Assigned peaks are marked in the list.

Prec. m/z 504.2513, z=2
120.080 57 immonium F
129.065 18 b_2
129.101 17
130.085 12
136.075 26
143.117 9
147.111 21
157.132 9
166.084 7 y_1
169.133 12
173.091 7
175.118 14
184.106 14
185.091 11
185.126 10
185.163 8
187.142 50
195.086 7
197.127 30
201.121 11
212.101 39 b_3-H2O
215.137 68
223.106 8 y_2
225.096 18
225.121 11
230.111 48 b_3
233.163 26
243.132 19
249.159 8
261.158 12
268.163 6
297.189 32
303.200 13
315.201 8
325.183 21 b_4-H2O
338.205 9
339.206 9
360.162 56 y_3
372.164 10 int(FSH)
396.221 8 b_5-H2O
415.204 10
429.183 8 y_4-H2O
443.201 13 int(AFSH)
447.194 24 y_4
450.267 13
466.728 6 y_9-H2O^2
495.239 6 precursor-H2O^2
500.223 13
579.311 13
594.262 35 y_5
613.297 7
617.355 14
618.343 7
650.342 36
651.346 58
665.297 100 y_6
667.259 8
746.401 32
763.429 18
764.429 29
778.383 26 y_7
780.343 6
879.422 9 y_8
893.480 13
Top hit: GATLAFSHGF (confident)
Mods: none; Calculated monoisotopic mass: 1006.4872 Da; Backbone bonds with an ion: 8 of 9; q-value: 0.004; Precursor neutral mass: 1006.488 Da; Order not fixed by the main ion series: G1-A2

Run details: The digestion used trypsin. Run on Orbitrap Exploris 480, fragmented with HCD.